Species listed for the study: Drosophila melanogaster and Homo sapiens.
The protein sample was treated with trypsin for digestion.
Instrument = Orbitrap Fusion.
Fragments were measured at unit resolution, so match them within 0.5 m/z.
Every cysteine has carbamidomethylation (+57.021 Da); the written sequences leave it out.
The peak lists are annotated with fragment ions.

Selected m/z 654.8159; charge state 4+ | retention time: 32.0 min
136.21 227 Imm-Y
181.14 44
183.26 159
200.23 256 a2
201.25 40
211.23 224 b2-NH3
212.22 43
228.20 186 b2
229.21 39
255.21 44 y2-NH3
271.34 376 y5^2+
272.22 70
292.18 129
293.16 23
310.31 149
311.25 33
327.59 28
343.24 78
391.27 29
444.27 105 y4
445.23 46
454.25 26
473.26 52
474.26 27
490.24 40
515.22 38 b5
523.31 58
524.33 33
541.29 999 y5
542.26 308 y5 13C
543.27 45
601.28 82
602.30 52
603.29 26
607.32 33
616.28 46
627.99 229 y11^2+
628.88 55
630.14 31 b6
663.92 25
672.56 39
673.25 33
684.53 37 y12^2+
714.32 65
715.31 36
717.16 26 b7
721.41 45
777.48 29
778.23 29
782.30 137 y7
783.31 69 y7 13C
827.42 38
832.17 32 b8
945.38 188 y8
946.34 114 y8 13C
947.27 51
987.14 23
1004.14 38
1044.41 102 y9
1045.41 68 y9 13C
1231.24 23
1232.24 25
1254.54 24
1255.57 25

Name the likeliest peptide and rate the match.
NLDGDDSDDGSGTLPLVYQLPTAPR
Reliability: 99%

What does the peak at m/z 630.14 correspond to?
That's b6 at m/z 630.14, in other words the first 6 residues (NLDGDD), charge 1+.

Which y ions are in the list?
y4, y5, y7, y8, y9, y11 and y12.

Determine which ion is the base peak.
m/z 541.29, ion y5, the last 5 residues (PTAPR), charge 1+.

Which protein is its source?
Eukaryotic initiation factor 4B (eIF4B, Q7PLL3, Drosophila melanogaster), residues 40 to 64.